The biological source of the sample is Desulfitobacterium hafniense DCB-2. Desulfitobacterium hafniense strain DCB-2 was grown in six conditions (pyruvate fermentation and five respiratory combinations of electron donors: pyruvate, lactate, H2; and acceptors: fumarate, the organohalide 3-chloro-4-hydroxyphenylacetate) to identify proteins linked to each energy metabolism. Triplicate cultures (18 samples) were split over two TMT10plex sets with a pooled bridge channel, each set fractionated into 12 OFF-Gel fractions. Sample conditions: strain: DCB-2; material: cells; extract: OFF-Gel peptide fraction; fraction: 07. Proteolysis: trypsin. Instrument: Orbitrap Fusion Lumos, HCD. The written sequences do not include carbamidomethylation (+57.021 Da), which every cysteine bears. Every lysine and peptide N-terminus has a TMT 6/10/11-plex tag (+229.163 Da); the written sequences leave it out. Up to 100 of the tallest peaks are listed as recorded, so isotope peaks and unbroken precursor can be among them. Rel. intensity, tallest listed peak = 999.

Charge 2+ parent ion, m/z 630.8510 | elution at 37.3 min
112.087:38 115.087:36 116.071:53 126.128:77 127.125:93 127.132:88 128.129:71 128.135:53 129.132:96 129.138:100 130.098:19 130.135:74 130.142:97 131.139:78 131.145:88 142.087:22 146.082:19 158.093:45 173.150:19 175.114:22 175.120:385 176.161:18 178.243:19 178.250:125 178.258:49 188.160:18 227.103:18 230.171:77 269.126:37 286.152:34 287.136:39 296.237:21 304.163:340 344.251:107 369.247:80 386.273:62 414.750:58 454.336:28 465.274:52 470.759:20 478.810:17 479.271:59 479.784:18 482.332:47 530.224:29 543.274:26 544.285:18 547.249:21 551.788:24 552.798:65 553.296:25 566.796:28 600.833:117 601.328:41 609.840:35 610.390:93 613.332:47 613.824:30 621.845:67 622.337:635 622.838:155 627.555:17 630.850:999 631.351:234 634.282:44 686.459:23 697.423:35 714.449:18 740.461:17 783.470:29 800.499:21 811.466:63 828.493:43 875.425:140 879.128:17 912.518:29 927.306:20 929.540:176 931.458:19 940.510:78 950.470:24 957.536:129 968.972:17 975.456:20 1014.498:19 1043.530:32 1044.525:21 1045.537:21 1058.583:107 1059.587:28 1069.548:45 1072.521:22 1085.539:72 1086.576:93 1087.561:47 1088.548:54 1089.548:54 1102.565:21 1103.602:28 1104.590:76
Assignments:
  112.087 R-NH3 immonium
  126.128 reporter
  127.125 reporter
  127.132 reporter
  128.129 reporter
  128.135 reporter
  129.132 reporter
  129.138 reporter
  130.135 reporter
  130.142 reporter
  131.139 reporter
  131.145 reporter
  158.093 y1-NH3+
  175.120 y1+
  230.171 whole tag
  286.152 y2-H2O+
  287.136 y2-NH3+
  304.163 y2+
  386.273 b1+
  414.750 b5++
  470.759 b6-NH3++
  479.271 b6++
  482.332 b2-NH3+
  530.224 y4-NH3+
  547.249 y4+
  610.390 b3-NH3+
  621.845 p-H2O++
  622.337 p-NH3++
  622.838 p-NH3++ isotope
  630.850 p++
  631.351 p++ isotope
  634.282 y5+
  686.459 a4+
  697.423 b4-NH3+
  714.449 b4+
  800.499 a5+
  811.466 b5-NH3+
  828.493 b5+
  875.425 y7+
  929.540 a6+
  940.510 b6-NH3+
  957.536 b6+
  1058.583 a7+
  1059.587 a7+ isotope
  1069.548 b7-NH3+
  1086.576 b7+
Possible sequences:
#1 RLQSNEER, near certain
Modified residues: only the fixed ones | Calculated mass: 1259.6785 Da | Mass error: +7.1 ppm | Matched intensity: 74% | Cleavages seen: 6 of 7 | Source protein: Arginine--tRNA ligase (argS, B8FZ89) | Location: 472-479 | Species: Desulfitobacterium hafniense | Measured neutral mass: 1259.687 Da | Order taken from the database: L2-Q3